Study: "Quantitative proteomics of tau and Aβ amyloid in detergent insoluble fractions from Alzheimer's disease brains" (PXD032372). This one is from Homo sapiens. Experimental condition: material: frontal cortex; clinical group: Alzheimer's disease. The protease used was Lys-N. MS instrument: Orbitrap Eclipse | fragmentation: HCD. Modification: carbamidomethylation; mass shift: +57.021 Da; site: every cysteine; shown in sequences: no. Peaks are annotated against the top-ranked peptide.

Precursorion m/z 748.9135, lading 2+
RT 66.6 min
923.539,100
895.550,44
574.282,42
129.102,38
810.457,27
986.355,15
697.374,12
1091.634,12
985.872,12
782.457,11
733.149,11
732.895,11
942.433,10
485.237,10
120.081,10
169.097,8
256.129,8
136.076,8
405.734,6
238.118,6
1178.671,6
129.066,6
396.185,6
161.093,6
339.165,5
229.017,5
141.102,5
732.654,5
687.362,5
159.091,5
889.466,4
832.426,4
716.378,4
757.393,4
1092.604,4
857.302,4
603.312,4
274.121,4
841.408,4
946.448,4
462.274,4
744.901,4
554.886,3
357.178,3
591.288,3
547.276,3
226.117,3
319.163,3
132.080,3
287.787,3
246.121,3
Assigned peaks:
y(2) 161.093
y(4) 319.163
y(7) 574.282
y(8) 687.362
b(7) 697.374
b(8) 810.457
b(8) 2+ 405.734
b(9) 923.539
b(9) 2+ 462.274
b(11) 1091.634
b(12) 1178.671
a(8) 782.457
a(9) 895.550
internal-GA 129.066
internal-PA-CO 141.102
internal-PA 169.097
internal-PAS-H2O 238.118
internal-PAS 256.129
internal-PAST 357.178
internal-PASTGA 485.237
Best candidate: GRGALQNIIPASTGAA 90%
Chemical formula: C63H109N21O21; Theoretical neutral mass: 1495.8107 Da; Bond coverage: 6 of 15; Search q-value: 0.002; Source protein: Glyceraldehyde-3-phosphate dehydrogenase (GAPDH, P04406); Termini: one end was not made by the enzyme; Stretches of unproven order: G1-N7, P10-A11, T13-G14